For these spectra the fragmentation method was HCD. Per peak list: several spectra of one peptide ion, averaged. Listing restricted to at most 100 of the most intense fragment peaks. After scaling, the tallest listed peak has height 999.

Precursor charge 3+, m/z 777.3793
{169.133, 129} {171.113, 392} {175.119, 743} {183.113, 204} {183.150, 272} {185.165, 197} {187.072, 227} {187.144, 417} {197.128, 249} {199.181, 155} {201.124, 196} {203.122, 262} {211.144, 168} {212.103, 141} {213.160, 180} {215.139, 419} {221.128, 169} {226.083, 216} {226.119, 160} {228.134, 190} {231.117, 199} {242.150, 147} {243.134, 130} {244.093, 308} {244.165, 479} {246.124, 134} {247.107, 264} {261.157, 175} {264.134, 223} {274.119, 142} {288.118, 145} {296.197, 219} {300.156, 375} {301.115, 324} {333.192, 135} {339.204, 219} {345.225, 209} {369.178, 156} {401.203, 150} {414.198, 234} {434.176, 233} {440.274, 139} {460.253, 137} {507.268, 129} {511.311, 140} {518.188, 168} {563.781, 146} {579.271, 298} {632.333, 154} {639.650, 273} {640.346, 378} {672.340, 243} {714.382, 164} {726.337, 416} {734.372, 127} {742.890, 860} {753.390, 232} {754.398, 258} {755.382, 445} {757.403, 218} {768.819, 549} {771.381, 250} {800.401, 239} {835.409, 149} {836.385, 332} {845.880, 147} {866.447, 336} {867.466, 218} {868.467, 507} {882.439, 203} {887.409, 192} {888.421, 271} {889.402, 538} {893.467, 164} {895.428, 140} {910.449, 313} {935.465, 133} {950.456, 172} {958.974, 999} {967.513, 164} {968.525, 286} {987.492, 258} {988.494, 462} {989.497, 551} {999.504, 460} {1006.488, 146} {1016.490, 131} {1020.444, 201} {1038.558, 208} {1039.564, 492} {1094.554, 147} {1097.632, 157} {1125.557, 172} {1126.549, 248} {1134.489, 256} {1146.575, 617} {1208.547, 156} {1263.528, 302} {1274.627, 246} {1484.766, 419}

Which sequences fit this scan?
  IGENPGYDPLQFMLDEAHKR, probability 99%

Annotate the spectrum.
958.97,y16 2+
742.89,y12 2+
175.12,y1
1146.58,y9
868.47,y7
999.50,y8
755.38,y6
1484.77,y12
171.11,b2
640.35,y5
300.16,b3
301.12,internal-GEN
910.45,y15 2+
771.38,prec-H2O 3+
1274.63,y10
800.40,y13 2+
414.20,b4
339.20,internal-PLQ
950.46,y16-NH3 2+
511.31,y4
440.27,y3
734.37,y12-NH3 2+

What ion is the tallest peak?
m/z 958.974 is identified as y16 2+, representing the last 16 residues (PGYDPLQFMLDEAHKR), charge 2+.

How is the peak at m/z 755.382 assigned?
Assignment for m/z 755.382: y6, i.e. the last 6 residues (DEAHKR), charge 1+.

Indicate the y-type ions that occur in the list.
y1, y3, y4, y5, y6, y7, y8, y9, y10, y12, y13, y15 and y16.

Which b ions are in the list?
b2, b3 and b4.